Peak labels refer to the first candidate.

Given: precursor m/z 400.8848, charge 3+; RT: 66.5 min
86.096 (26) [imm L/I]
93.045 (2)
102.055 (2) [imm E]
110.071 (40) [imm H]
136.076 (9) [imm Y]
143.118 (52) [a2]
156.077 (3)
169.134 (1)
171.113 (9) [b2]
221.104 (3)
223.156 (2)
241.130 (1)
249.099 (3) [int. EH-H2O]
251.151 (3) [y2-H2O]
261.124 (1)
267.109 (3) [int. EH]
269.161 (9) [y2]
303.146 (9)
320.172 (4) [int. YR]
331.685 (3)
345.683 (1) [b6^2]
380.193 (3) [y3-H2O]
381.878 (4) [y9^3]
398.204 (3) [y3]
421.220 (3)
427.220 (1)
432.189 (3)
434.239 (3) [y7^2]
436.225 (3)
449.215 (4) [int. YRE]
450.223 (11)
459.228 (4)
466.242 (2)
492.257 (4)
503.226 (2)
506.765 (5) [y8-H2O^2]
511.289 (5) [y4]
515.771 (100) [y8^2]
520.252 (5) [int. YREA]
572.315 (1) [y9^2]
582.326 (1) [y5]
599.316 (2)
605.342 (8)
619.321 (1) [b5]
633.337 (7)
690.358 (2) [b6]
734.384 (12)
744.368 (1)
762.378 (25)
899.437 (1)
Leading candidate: GLYREALEHL (almost certain)
Modifications: none | Calculated mass: 1199.6299 Da | Precursor mass error: +2.2 ppm | Explained intensity: 73% | Order not shown by the fragments: R4-E5, H9-L10

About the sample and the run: This one is from Homo sapiens. The sample: run type: fraction series; strain: SK-N-MC expressing HLA-A*02:01; material: cells; health: Ewing sarcoma; treatment: interferon gamma; dose: 100 IU/mL; time: 24 h; extract: HLA class I peptides (bb7.2 immunoprecipitation); fraction: 5. There was no protease digestion in this experiment. The peptide ions were fragmented by HCD; the mass spectrometer was Orbitrap Fusion.